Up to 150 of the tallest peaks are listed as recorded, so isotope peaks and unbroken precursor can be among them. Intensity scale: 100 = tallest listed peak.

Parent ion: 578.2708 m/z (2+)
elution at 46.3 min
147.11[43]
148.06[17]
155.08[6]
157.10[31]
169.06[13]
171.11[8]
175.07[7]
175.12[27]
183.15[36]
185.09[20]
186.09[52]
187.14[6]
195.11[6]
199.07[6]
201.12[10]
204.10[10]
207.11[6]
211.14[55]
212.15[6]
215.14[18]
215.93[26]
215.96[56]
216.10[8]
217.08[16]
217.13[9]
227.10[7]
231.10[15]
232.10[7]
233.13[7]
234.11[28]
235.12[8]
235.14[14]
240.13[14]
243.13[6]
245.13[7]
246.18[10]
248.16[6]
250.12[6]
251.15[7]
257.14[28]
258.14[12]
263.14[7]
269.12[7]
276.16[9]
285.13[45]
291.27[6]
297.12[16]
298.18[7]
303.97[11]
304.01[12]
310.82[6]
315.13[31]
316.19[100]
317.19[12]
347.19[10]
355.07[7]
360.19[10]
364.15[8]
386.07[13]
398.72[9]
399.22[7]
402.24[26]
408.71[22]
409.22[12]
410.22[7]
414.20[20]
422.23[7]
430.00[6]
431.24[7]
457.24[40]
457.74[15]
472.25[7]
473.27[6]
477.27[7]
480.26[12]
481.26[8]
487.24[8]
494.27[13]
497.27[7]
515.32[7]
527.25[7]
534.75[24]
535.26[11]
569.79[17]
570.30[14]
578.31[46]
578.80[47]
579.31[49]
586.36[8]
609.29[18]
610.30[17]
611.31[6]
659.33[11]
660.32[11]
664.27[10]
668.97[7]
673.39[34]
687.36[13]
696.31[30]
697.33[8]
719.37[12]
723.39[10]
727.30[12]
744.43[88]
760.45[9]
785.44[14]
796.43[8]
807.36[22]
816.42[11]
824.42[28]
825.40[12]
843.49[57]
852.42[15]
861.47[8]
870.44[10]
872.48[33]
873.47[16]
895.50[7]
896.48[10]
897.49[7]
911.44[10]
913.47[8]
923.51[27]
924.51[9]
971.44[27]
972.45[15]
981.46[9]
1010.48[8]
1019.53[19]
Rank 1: SPFQSDFAEK
Confidence in the match: 90%
Precursor error: +2.3 ppm | Explained intensity: 13% | Cleavages seen: 8 of 9 | Source protein: Capping protein inhibiting regulator of actin dynamics (CRACD, F1MW73) | Organism: Bos taurus | Residues the ladder does not order: F3-Q4
Fragment matches: y_1 = 147.11; a_2 = 157.10; b_2 = 185.09; y_2-H2O = 258.14; y_2 = 276.16; y_3 = 347.19; y_4 = 494.27; y_9++ = 534.75; y_9++ isotope = 535.26; y_5 = 609.29; y_6 = 696.31; y_7-NH3 = 807.36; y_8 = 971.44; y_8 isotope = 972.45

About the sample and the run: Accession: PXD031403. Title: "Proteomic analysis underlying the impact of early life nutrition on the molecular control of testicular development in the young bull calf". The sample material stems from Bos taurus. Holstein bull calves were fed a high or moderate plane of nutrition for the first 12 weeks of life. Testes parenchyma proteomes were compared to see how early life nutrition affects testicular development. Experimental condition: material: testes parenchyma. The enzyme used for digestion was trypsin. How were the spectra acquired? On Q Exactive, using HCD.